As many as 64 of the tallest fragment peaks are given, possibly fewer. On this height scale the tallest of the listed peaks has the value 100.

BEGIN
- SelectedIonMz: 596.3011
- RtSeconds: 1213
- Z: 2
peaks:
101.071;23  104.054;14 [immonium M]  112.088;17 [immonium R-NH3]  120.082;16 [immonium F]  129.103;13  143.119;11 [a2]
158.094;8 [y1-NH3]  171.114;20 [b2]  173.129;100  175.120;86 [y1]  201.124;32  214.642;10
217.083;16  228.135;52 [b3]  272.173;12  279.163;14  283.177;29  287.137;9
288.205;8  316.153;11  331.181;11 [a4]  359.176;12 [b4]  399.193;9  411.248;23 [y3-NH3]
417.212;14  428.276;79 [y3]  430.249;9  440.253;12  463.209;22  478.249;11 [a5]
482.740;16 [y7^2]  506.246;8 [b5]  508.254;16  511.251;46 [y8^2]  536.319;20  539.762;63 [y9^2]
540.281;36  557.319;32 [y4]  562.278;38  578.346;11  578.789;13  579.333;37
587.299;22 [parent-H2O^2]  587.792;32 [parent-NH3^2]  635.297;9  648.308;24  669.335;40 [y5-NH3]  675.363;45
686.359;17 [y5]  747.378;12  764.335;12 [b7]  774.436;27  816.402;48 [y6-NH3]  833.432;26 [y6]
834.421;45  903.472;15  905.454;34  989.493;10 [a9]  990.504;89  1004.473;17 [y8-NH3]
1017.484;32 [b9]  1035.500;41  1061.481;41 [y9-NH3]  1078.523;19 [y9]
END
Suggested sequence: LGGMFEEPRR
Probability: 99%
Modified residues: none | Molecular formula: C51H82N16O15S | Calculated mass: 1190.5866 Da | Error: +0.9 ppm | Matched intensity: 50% | From protein: Fe-S oxidoreductase (SAMN02745219_00785, A0A1M6CWW4) | Protein positions: 357-366 | Observed mass: 1190.588 Da | Residues whose order the peaks leave open: P8-R9

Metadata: The origin of the sample is Desulfofundulus sp. TPOSR. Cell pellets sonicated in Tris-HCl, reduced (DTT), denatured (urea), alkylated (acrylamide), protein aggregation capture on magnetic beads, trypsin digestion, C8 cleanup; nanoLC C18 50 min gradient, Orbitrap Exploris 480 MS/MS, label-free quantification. Recorded for this sample: strain: TPOSR (DSM 110707); genome: GCF_011393055.1; material: cells; treatment: lactate (20 mM) as electron donor; time: mid-exponential phase. Proteins were subjected to digestion with trypsin. These are HCD spectra acquired on Orbitrap Exploris 480.